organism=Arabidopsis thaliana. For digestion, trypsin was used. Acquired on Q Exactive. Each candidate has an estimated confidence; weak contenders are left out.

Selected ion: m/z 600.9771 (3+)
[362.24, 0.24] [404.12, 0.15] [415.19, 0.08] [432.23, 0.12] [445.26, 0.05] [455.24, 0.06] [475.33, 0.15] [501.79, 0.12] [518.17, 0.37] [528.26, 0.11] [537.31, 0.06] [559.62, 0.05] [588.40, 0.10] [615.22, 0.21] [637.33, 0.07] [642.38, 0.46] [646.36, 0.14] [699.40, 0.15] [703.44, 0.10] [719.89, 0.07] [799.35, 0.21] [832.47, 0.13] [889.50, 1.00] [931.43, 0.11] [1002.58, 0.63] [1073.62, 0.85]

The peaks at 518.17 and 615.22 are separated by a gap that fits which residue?
That is a gap of 97.05, so it matches proline (P) (residue mass 97.05).

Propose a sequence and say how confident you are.
NC[Carbamidomethyl]ENPLALGEDLISKK - 99%

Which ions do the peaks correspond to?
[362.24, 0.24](y(3)+) [404.12, 0.15](b(3)+) [415.19, 0.08](unassigned) [432.23, 0.12](unassigned) [445.26, 0.05](y(8)++) [455.24, 0.06](unassigned) [475.33, 0.15](y(4)+) [501.79, 0.12](y(9)++) [518.17, 0.37](b(4)+) [528.26, 0.11](unassigned) [537.31, 0.06](y(10)++) [559.62, 0.05](unassigned) [588.40, 0.10](y(5)+) [615.22, 0.21](b(5)+) [637.33, 0.07](unassigned) [642.38, 0.46](y(12)++) [646.36, 0.14](unassigned) [699.40, 0.15](y(13)++) [703.44, 0.10](y(6)+) [719.89, 0.07](unassigned) [799.35, 0.21](b(7)+) [832.47, 0.13](y(7)+) [889.50, 1.00](y(8)+) [931.43, 0.11](unassigned) [1002.58, 0.63](y(9)+) [1073.62, 0.85](y(10)+)

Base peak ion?
The signal at m/z 889.50 corresponds to y(8)+, namely the last 8 residues (GEDLISKK), charge 1+.